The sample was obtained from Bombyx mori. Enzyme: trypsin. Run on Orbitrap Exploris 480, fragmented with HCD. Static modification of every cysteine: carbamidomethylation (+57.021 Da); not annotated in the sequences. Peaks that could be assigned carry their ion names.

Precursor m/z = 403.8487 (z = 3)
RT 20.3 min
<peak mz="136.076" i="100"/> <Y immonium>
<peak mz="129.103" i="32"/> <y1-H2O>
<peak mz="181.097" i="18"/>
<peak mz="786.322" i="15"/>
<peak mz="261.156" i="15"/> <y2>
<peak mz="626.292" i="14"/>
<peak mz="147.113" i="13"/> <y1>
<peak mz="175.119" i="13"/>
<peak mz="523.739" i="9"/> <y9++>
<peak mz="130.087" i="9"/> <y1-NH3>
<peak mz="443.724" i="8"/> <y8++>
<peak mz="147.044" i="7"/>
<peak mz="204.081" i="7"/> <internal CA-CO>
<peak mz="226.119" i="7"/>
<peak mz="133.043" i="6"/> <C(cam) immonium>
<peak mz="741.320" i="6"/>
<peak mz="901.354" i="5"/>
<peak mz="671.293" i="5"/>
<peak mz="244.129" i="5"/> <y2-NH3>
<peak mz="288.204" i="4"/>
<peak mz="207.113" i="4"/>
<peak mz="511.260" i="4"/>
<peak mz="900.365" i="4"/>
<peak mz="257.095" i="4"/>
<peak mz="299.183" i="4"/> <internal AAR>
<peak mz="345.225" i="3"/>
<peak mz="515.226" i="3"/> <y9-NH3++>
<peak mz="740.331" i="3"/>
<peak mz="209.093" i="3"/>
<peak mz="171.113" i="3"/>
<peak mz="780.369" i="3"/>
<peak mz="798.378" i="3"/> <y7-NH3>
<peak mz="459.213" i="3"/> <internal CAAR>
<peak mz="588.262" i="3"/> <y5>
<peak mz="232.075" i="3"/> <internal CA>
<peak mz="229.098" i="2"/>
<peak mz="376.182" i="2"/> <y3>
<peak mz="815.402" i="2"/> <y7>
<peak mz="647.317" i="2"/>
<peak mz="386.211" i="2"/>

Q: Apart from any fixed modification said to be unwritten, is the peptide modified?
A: No modification to report.

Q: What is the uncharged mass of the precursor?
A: 1208.524 Da, from (m/z − 1.00728) × 3.

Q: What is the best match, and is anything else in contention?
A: YCAARPDDNK 99%

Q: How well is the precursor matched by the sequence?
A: Taking 403.8488 as the calculated m/z, the error equals -0.1 ppm.